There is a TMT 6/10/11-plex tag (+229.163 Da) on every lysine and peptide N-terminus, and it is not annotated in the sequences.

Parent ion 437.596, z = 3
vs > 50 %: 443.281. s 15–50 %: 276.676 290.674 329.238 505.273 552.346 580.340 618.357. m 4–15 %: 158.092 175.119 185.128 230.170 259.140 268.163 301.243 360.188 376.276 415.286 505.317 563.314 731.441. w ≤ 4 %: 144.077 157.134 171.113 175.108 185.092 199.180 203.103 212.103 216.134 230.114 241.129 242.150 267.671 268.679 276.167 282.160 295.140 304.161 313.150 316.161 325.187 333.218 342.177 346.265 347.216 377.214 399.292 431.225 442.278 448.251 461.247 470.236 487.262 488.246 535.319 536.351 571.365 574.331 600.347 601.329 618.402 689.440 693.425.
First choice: VNHLIGATTR [99%]
PTMs: only the fixed ones; Theoretical neutral mass: 1309.7669 Da; Explained intensity: 81%; Taxon: Drosophila melanogaster; Observed mass: 1309.766 Da; Order not shown by the fragments: none
Peak labels:
* 175.119 = y1
* 276.167 = y2
* 377.214 = y3
* 448.251 = y4
* 505.273 = y5
* 618.357 = y6
* 731.441 = y7
* 329.238 = b1
* 443.281 = b2
* 580.340 = b3
* 290.674 = b3++
* 693.425 = b4
* 347.216 = b4++
* 158.092 = y1-NH3
* 259.140 = y2-NH3
* 360.188 = y3-NH3
* 431.225 = y4-NH3
* 487.262 = y5-H2O
* 488.246 = y5-NH3
* 600.347 = y6-H2O
* 601.329 = y6-NH3
* 563.314 = b3-NH3
* 282.160 = b3-NH3++
* 301.243 = a1
* 415.286 = a2
* 552.346 = a3
* 171.113 = internal IG
* 175.108 = internal TT-CO
* 185.092 = internal TT-H2O
* 203.103 = internal TT
* 212.103 = internal GAT-H2O
* 230.114 = internal GAT
* 242.150 = internal IGA
* 230.170 = tag ion

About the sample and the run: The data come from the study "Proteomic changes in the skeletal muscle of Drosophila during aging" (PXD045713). The specimen is from Drosophila melanogaster. Experimental condition: run type: fraction series; strain: w1118; material: thorax (skeletal muscle), male; mixed conditions: age 1 week and 8 weeks; fraction: 6. Protein cleavage by trypsin. Instrument: Orbitrap Fusion, HCD.